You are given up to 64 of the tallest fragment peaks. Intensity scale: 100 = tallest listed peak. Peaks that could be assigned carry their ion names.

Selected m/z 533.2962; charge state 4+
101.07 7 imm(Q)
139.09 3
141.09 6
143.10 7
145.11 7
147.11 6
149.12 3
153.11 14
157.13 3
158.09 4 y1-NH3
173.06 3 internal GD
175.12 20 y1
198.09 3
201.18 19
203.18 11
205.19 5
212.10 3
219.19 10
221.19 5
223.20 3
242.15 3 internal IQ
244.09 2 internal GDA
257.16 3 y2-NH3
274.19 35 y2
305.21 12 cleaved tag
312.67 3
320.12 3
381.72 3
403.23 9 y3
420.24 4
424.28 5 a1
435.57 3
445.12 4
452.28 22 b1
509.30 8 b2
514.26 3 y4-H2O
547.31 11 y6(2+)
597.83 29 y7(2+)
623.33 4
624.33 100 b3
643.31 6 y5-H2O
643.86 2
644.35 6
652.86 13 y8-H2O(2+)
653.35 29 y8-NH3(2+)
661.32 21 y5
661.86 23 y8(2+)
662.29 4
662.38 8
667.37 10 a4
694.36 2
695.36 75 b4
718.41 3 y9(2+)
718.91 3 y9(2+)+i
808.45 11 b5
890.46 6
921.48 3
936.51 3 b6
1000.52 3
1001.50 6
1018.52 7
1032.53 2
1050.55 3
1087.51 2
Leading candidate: [iTRAQ8plex]-FGDAIQTK[iTRAQ8plex]EEEVR
Reliability: confident, 99%
Alternative assignments: none
Mods: an iTRAQ 8-plex tag on the N-terminus and an iTRAQ 8-plex tag on K8
Calculated mass: 2129.1578 Da
Mass error: -1.0 ppm
Intensity explained: 72%
Residues the ladder does not order: none

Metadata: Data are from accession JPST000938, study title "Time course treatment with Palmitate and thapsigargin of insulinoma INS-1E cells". Species: Rattus rattus. The sample was digested using trypsin. Acquisition details: instrument LTQ Orbitrap Velos, fragmentation HCD.